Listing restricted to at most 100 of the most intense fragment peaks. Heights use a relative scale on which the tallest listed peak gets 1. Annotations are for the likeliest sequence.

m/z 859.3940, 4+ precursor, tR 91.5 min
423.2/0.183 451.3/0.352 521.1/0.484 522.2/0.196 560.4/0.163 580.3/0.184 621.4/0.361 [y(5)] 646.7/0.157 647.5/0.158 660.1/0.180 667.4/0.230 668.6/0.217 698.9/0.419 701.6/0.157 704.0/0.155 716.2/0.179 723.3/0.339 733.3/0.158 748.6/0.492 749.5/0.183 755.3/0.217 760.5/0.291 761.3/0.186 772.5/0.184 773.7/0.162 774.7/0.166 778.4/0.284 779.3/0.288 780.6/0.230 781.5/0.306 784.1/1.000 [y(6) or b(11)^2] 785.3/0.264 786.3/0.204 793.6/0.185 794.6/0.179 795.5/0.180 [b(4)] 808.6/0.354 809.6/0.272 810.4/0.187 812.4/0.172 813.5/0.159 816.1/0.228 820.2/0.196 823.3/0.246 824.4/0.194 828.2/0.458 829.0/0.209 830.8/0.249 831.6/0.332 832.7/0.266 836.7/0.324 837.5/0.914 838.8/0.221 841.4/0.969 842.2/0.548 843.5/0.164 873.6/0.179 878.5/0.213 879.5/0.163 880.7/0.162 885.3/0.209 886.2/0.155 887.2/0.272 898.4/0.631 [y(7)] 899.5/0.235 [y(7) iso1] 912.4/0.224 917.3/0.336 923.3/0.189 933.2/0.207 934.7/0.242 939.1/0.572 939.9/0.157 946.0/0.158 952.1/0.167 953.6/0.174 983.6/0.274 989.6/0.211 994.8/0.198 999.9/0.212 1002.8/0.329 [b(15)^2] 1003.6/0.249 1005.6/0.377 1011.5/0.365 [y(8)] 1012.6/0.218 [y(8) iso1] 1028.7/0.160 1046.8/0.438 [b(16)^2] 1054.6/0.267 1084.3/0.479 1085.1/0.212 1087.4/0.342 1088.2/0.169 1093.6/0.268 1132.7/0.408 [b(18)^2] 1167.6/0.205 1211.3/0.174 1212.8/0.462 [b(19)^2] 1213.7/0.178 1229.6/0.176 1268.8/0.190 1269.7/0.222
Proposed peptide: (+304.21)-MTEEEVEMLVAGHEDSN(+0.98)GC(+57.02)INYEAFVR
Certainty: medium, 65%
Competing matches: none of these, very low, 35%

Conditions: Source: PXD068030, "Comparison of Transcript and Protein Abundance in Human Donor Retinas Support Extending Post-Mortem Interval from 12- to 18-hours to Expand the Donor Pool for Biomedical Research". The sample material stems from Homo sapiens. The sample: material: retina (macular punch inferior to fovea); mixed in multiplex: post-mortem interval 12 h and 18 h, 7 donors; fraction: high pH fraction 20% acetonitrile. Protease used: trypsin. Instrument and fragmentation method: Orbitrap Eclipse, CID. Expect fragment mass errors of up to 0.5 m/z.